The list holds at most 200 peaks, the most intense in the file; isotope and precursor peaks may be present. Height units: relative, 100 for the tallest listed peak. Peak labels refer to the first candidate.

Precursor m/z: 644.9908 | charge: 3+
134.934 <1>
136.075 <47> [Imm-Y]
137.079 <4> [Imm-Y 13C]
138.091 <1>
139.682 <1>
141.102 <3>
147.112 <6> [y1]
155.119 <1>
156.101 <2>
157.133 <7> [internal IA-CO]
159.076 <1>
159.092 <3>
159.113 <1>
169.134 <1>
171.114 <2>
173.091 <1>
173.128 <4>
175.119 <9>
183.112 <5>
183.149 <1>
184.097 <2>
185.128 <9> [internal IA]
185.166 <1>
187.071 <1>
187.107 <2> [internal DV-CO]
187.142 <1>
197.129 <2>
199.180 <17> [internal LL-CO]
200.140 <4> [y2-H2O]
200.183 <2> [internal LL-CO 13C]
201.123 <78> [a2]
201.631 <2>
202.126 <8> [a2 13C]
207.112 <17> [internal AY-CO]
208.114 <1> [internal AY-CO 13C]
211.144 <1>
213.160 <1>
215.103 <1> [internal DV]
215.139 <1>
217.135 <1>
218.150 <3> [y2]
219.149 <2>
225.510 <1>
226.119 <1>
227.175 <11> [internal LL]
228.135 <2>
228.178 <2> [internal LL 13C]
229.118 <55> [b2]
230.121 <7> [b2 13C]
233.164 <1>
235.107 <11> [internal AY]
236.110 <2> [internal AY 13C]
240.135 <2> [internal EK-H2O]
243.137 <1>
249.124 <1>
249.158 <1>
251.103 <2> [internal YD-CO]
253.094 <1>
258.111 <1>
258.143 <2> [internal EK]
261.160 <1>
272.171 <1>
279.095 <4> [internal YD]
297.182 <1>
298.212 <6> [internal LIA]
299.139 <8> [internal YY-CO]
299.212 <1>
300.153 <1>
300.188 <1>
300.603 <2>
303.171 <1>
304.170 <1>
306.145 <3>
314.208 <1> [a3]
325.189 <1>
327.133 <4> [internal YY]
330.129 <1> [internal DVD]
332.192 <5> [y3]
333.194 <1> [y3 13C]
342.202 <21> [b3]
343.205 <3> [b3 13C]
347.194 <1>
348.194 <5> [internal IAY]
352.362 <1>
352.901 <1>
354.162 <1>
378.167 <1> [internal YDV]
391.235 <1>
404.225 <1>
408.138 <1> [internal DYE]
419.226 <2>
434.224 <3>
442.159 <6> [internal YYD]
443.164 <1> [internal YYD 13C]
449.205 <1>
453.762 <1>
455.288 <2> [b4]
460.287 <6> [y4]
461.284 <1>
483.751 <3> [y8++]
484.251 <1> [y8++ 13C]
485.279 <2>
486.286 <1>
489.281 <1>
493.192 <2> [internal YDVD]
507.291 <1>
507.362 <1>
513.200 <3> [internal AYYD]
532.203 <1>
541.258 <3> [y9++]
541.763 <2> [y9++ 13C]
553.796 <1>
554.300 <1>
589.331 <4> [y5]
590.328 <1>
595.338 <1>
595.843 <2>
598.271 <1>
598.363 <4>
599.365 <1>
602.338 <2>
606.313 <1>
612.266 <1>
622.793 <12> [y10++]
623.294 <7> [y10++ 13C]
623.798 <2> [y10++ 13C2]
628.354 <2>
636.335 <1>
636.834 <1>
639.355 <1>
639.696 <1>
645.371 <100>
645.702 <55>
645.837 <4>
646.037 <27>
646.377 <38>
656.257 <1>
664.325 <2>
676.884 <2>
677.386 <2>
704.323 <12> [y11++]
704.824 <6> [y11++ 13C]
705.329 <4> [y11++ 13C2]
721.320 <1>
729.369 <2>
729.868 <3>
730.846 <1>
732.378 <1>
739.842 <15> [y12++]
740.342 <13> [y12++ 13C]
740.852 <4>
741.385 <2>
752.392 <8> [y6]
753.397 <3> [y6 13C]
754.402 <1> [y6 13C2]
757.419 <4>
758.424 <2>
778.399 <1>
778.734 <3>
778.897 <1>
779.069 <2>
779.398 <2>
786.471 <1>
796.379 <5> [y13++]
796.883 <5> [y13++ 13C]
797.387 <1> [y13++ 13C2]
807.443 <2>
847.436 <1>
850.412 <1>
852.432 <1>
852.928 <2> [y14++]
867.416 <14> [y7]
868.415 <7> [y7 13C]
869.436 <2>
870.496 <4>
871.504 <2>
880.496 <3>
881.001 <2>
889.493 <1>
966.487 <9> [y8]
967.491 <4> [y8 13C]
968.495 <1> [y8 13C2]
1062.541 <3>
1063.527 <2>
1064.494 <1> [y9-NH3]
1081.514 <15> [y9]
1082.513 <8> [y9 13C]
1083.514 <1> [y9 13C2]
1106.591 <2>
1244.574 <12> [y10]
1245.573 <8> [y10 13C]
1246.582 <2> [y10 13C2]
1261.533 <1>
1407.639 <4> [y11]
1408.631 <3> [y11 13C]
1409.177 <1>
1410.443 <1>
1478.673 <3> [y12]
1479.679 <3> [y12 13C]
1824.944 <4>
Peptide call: DLLIAYYDVDYEKNAK (99%)
Modified residues: none; Elemental formula: C89H133N19O29; Calculated mass: 1931.9517 Da; Precursor error: -0.6 ppm; Bonds covered: 14 of 15; Species: Homo sapiens; Measured neutral mass: 1931.951 Da

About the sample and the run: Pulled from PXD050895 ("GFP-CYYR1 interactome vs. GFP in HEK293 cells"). Sample source (organism): Homo sapiens. Sample conditions: strain: HEK293; material: cell lysate; extract: GFP-Trap affinity pull-down. enzyme=trypsin. Instrument: Q Exactive HF-X, HCD.